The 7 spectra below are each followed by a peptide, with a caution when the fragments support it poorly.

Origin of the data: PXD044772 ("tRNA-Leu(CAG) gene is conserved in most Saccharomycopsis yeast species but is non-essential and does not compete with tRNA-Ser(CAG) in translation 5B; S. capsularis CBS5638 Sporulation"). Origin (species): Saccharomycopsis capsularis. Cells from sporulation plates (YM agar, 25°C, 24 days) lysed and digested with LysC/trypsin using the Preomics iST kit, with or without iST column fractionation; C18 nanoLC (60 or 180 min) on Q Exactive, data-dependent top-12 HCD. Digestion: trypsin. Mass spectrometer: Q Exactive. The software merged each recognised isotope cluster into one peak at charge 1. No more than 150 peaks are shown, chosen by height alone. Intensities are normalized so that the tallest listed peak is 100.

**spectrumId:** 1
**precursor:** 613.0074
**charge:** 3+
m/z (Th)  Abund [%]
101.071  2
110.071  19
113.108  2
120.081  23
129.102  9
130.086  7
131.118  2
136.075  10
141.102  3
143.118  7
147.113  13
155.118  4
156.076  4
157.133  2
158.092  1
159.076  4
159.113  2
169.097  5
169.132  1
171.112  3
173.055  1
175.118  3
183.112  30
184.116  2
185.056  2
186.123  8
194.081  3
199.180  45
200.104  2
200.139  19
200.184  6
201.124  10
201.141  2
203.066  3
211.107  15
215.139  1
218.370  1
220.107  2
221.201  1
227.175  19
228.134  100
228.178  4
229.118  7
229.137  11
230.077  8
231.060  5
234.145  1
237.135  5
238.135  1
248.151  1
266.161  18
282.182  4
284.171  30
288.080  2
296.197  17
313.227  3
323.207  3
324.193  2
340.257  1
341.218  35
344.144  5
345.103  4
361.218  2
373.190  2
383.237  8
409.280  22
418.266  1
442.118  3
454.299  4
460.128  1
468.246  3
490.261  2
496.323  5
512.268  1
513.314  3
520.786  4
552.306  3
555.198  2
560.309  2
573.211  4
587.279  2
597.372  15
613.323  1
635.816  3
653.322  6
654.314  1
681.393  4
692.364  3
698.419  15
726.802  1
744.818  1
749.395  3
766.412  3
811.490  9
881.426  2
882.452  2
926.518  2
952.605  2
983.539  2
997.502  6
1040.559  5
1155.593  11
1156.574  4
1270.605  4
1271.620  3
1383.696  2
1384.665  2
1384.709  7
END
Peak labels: none
Proposed sequence: no reliable match

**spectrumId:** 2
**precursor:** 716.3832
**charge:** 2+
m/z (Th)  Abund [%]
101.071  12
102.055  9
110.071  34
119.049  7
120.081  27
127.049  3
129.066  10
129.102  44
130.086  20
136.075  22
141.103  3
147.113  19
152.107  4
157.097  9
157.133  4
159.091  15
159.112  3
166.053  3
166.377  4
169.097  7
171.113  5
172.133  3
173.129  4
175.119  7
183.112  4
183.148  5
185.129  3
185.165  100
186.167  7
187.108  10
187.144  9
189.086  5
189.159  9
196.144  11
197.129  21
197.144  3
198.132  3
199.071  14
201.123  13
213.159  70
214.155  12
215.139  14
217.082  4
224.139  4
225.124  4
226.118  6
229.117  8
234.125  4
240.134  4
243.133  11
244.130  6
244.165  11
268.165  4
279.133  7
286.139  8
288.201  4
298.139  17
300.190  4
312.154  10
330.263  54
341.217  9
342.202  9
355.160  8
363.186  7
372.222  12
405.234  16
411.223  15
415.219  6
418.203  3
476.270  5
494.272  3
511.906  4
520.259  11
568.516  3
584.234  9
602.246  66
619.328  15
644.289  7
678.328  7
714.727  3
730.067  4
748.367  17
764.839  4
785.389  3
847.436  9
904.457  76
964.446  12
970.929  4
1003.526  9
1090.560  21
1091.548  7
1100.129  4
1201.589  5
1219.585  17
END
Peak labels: imm. E 102.055; y1-18 129.102; y1-17 130.086; y1 147.113; a2 185.165; a2 M+1 186.167; b2 213.159; internal SVG-18 226.118; internal SVG 244.130; b3 342.202; y3 363.186; b4-18 411.223; y7-18^2 415.219; y7 847.436; y8 904.457; y9 1003.526; y10 1090.560; y11-18 1201.589
Proposed sequence: VLESVGIEID(me)SEK
Estimated probability: 0.55
Next best: VLESVGIE(me)IDSEK - 0.30; something unlisted - 0.15
The peaks do not settle the modification site.

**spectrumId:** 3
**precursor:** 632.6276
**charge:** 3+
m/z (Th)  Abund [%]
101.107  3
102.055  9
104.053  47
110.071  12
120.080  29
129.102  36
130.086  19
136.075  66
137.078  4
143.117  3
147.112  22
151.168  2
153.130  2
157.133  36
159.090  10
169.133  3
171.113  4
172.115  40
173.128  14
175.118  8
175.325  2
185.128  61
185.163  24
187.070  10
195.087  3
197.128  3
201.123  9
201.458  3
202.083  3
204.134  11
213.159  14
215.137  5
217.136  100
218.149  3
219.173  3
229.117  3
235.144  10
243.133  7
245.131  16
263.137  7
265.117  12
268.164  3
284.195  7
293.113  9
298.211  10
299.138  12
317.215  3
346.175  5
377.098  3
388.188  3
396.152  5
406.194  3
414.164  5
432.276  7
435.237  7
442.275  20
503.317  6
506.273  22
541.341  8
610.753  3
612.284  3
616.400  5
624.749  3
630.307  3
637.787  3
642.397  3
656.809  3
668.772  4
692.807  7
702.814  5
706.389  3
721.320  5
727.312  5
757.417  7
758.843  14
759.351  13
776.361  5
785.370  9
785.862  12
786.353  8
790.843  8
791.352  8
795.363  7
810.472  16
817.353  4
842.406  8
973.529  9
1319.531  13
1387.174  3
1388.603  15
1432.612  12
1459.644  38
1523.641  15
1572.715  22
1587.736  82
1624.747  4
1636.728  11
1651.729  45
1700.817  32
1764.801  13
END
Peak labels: imm. K 101.107; imm. M 104.053; imm. F 120.080; y1-18 129.102; y1-17 130.086; y1 147.112; y2 204.134; a2 217.136; b2 245.131; y3 317.215; y14^2 790.843; y14^2 M+1 791.352; y15-18^2 817.353; b12 1319.531; b13 1432.612; y15-64 1587.736; y15 1651.729; y16-64 1700.817; y16 1764.801
Proposed sequence: MLASNFFAQAEALM(ox)LGK + a calcium ion in place of two protons (+37.947 Da) (site open)
Estimated probability: 0.90

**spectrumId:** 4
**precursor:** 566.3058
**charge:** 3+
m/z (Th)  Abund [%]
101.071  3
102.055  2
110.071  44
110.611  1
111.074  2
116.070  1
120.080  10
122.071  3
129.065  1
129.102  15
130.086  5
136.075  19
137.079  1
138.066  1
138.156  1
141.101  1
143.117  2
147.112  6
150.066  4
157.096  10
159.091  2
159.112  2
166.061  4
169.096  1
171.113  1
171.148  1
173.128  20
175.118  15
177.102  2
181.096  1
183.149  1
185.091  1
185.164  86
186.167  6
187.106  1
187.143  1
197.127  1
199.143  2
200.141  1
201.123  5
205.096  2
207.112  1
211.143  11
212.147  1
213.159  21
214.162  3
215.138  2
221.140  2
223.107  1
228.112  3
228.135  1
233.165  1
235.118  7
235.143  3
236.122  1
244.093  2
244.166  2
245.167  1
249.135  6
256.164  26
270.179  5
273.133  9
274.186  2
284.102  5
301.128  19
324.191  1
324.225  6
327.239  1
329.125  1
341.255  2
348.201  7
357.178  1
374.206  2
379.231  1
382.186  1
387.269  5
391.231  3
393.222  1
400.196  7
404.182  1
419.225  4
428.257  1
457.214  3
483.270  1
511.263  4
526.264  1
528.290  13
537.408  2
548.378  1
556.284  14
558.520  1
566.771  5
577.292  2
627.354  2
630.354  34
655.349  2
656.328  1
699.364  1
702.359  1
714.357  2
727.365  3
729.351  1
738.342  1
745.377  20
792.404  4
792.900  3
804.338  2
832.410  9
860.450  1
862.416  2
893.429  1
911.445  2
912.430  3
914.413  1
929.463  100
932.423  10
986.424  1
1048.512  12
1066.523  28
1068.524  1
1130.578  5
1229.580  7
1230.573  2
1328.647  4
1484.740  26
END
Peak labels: imm. E 102.055; imm. H 110.071; imm. H M+1 111.074; internal VG-28 129.102; imm. Y 136.075; imm. Y M+1 137.079; internal VG 157.096; internal VV-28 171.148; y1 175.118; internal PS 185.091; a2 185.164; a2 M+1 186.167; internal VV 199.143; b2 213.159; b2 M+1 214.162; internal HP 235.118; internal HP M+1 236.122; internal NE 244.093; internal VGV 256.164; b3 270.179; internal YH-28 273.133; y2 274.186; internal YH 301.128; y3 387.269; internal VYH 400.196; internal GVVY 419.225; y5 630.354; y12^2 714.357; y6-18 727.365; y6 745.377; y14^2 792.404; y14^2 M+1 792.900; y7 832.410; y8-18 911.445; y8-17 912.430; y8 929.463; y9-18 1048.512; y9 1066.523; y10 1229.580; y11 1328.647; y13 1484.740
Proposed sequence: IVGVVYHPSN(deam)NELVR
Estimated probability: 0.98

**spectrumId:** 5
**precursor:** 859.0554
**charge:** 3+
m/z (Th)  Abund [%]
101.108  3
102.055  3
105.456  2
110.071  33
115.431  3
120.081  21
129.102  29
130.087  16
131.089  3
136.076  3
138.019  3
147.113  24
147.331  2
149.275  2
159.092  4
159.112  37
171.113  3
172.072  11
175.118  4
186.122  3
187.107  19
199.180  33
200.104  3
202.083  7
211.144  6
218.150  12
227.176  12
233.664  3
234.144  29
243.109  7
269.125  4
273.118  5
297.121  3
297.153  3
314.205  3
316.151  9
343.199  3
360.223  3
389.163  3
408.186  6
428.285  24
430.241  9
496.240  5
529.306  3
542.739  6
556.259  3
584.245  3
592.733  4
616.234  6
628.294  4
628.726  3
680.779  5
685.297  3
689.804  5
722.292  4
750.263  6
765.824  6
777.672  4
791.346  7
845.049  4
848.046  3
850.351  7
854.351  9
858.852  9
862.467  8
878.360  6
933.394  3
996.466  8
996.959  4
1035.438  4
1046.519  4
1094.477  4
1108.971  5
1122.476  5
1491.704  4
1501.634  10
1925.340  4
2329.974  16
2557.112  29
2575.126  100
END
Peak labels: imm. K 101.108; imm. E 102.055; imm. H 110.071; imm. F 120.081; y1-18 129.102; y1-17 130.087; y1-17 M+1 131.089; y1 147.113; a2 159.112; b2 187.107; b3 316.151; y3-17 343.199; y3 360.223; y10^2 542.739; b5 584.245; b12^2 689.804; b7 850.351; b8-18 933.394; y18^2 996.466; y18^2 M+1 996.959; b13 1491.704; b21 2329.974
Proposed sequence: SVEMHHETLEQGLPGDNVGFNVK and a calcium ion in place of two protons (+37.947 Da), position not fixed by the fragments
Estimated probability: 0.40
Next best: something unlisted - 0.60

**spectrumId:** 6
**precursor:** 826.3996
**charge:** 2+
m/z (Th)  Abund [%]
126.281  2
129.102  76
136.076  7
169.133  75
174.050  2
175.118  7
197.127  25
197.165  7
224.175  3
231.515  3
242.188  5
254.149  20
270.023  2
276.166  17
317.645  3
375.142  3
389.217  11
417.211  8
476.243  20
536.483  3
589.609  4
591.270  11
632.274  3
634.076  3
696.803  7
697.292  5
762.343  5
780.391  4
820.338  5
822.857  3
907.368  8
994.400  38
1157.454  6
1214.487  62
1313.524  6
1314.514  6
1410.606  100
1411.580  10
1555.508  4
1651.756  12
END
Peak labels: none
Proposed sequence: no peptide assigned

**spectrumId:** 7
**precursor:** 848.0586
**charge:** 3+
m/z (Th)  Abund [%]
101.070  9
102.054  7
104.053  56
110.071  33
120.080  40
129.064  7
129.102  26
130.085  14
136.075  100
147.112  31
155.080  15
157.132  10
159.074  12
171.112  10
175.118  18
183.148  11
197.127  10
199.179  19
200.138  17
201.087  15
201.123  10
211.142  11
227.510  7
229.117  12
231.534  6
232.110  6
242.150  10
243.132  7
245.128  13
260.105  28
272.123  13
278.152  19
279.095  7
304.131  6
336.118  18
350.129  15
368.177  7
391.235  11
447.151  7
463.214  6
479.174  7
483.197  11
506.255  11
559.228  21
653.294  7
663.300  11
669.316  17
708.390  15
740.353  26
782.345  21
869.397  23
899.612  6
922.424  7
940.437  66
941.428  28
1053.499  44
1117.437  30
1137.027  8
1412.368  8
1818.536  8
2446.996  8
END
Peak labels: imm. Q 101.070; imm. E 102.054; imm. M 104.053; imm. H 110.071; y1-18 129.102; y1-17 130.085; imm. Y 136.075; y1 147.112; internal GI 171.112; internal AE 201.087; internal DI-28 201.123; internal DI 229.117; internal MQ-28 232.110; internal IE 243.132; internal IM 245.128; internal MQ 260.105; internal AEA 272.123; y2 278.152; internal YD 279.095; internal YGD 336.118; internal EYG 350.129; b3 368.177; y3 391.235; internal GIEY 463.214; internal EAYD 479.174; b4 483.197; y4 506.255; b10^2 559.228; b6 653.294; y5 669.316; y6 740.353; b7 782.345; y7 869.397; y8-18 922.424; y8 940.437; y9 1053.499; b10 1117.437
Proposed sequence: MVHN(deam)GIEYGDMQLIAEAYDIMK
Estimated probability: 0.98